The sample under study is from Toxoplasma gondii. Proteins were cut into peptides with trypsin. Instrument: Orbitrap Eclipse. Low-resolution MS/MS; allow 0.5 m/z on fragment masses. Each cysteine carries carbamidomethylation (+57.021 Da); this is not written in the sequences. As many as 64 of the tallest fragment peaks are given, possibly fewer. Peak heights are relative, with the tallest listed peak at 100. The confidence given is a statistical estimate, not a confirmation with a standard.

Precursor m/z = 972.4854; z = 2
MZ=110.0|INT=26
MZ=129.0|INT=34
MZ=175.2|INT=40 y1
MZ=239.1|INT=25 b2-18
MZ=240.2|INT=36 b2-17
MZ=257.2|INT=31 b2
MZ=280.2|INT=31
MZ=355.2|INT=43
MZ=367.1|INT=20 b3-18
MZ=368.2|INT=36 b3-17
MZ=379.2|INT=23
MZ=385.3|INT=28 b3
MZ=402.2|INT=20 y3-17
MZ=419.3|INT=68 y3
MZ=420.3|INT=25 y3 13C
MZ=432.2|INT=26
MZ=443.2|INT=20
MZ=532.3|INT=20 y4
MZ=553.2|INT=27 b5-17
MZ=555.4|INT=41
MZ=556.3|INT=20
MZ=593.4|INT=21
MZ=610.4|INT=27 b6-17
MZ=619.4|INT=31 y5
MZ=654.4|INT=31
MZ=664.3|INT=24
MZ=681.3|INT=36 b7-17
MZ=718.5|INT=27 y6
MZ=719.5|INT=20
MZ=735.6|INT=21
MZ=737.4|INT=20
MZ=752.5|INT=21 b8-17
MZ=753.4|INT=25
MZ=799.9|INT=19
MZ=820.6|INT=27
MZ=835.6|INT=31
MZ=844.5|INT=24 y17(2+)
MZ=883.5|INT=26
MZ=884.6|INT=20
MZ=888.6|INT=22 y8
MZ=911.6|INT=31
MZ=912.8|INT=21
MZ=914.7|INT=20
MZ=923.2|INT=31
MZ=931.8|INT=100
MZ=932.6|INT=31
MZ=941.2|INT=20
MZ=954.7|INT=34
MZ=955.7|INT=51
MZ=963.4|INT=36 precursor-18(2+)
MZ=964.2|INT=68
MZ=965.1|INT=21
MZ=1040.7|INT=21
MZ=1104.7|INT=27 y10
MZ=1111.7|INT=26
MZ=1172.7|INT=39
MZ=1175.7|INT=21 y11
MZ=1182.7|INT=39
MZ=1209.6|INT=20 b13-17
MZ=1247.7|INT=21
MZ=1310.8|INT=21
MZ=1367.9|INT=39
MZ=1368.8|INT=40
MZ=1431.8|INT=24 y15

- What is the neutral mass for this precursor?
  Computed: 1942.956 Da. Method: (m/z − 1.00728) × 2.

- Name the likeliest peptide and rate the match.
  QQQQGGAAAESAVVSIPM(+15.99)R
Reliability: confident, 99%

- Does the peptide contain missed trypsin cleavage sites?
  None.

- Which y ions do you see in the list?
  y1, y3, y4, y5, y6, y8, y10, y11, y15 and y17.